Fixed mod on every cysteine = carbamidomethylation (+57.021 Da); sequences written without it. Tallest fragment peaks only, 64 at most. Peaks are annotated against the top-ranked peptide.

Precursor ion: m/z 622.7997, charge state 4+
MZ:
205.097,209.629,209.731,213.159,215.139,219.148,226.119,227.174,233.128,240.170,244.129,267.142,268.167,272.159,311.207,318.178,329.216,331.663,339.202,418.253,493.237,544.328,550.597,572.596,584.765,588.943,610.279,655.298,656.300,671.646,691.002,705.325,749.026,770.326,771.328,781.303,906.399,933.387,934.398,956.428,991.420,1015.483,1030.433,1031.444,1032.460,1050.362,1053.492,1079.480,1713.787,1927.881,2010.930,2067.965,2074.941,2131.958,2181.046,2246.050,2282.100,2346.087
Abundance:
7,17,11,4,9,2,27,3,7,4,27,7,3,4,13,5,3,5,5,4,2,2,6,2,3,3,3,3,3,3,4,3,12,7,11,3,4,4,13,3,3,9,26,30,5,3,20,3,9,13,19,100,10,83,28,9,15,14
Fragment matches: 418.25 is y3 +RSR; 209.63 is y3^2+; 267.14 is y4^2+ +D; 331.66 is y5^2+ +E; 1053.49 is y8 +YVE; 584.77 is y9^2+ +D; 1713.79 is y13; 610.28 is y14^3+ +D; 1927.88 is y15 +V; 2074.94 is y16 +F; 2131.96 is y17 +G; 749.03 is y18^3+ +L; 2346.09 is y19 +T; 244.13 is b3 +AAT; 906.40 is y14-17^2+; 2067.97 is y17-64; 2181.05 is y18-64; 2282.10 is y19-64; 226.12 is b3-18; 339.20 is b4-18; 272.16 is internal TLG; 318.18 is internal LGF
Putative IDs:
1) AATLGFVDLM[Oxidation]REDYVEEDRSR (high)
Theoretical neutral mass: 2487.1700 Da
Share of listed intensity explained: 63%
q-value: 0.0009
Precursor neutral mass: 2487.170 Da

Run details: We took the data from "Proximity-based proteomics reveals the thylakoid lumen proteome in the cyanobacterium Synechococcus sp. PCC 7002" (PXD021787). The study covers Synechococcus sp. and Picosynechococcus sp. PCC 7002. Recorded for this sample: strain: PCC 7002; material: cells; medium: A+ medium, 37 °C, continuous light; treatment: biotin-phenol 2.5 mM 30 min then H2O2 10 mM 1 min (APEX2 labelling); extract: streptavidin enrichment of biotinylated proteins, on-bead trypsin digest. Proteolysis: trypsin. The mass spectrometer was Q Exactive HF-X. These are deconvoluted peaks, so an ion of higher charge, the precursor included, can appear at its 1+ m/z.